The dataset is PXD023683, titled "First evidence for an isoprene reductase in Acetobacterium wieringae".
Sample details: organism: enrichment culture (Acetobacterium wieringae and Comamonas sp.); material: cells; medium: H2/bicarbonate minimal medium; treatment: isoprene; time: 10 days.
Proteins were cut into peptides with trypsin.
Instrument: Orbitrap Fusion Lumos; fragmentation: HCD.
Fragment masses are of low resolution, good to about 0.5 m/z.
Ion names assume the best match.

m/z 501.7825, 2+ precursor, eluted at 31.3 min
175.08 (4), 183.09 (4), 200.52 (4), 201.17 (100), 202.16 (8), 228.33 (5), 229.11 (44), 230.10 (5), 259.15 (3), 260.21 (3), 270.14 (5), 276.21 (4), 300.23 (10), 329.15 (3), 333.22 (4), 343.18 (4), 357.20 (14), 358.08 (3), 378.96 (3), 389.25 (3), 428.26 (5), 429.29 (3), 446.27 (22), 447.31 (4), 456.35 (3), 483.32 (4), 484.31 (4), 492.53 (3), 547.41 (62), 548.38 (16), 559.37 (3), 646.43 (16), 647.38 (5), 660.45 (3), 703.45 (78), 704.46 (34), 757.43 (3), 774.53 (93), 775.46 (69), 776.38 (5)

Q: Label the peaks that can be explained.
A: 175.08 is y1, 276.21 is y2, 389.25 is y3, 446.27 is y4, 547.41 is y5, 646.43 is y6, 703.45 is y7, 774.53 is y8, 229.11 is b2, 300.23 is b3, 357.20 is b4, 456.35 is b5, 259.15 is y2-NH3, 757.43 is y8-NH3, 201.17 is a2, 329.15 is a4, 358.08 is b4 M+1, 447.31 is y4 M+1, 548.38 is y5 M+1, 647.38 is y6 M+1, 704.46 is y7 M+1

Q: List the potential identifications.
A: DLAGVTGITR
Match probability: 0.99

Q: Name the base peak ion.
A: m/z 201.17 is assigned as a2, that is, the first 2 residues (DL), charge 1+, minus CO.